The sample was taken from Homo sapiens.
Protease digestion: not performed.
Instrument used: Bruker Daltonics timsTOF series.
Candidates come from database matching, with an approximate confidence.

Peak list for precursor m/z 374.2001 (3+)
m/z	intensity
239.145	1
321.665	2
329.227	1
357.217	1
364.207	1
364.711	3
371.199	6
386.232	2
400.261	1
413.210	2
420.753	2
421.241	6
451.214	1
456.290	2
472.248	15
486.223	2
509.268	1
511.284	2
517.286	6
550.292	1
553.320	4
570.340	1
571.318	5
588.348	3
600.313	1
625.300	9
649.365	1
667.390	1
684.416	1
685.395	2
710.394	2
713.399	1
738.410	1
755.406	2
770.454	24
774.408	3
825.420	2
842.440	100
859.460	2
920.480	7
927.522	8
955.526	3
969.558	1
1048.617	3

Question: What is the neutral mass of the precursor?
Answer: 1119.578 Da, obtained as 3 × (m/z − 1.00728).

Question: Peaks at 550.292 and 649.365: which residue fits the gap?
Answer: The gap is 99.073, which matches valine (V), residue mass 99.068.

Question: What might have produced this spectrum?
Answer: SIRDVRDIF (prob. 0.90)

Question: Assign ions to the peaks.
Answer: 550.292 (y(4)), 649.365 (y(5)), 920.480 (y(7)), 517.286 (y(8)^2+), 357.217 (b(3)), 472.248 (b(4)), 571.318 (b(5)), 364.207 (b(6)^2+), 842.440 (b(7)), 955.526 (b(8)), 553.320 (b(5)-H2O), 710.394 (b(6)-NH3), 825.420 (b(7)-NH3), 413.210 (b(7)-NH3^2+), 329.227 (a(3)), 927.522 (a(8)), 371.199 (int(RDV)), 486.223 (int(DVRD))

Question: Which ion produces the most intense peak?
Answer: m/z 842.440: b(7), the first 7 residues (SIRDVRD), charge 1+.

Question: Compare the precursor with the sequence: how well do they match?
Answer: The m/z calculates to 374.2085, so the error is -22.4 ppm.